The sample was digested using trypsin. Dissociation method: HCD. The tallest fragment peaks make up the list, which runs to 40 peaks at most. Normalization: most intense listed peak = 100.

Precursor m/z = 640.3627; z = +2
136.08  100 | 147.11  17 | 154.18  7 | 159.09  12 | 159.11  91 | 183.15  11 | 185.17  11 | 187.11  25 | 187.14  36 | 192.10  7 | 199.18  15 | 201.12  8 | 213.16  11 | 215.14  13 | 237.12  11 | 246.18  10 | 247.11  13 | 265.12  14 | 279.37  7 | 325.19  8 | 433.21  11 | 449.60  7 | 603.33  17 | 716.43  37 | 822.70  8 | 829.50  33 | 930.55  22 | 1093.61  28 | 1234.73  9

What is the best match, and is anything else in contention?
SVYTILEDLVK (confidence 0.99)

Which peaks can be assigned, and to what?
136.08 -> immonium Y, 147.11 -> y1+, 159.11 -> a2+, 185.17 -> internal LV-CO, 187.11 -> b2+, 187.14 -> internal TI-CO, 213.16 -> internal LV, 215.14 -> internal TI, 237.12 -> internal YT-CO, 246.18 -> y2+, 247.11 -> internal YT-H2O, 265.12 -> internal YT, 433.21 -> b4-H2O+, 603.33 -> y5+, 716.43 -> y6+, 829.50 -> y7+, 930.55 -> y8+, 1093.61 -> y9+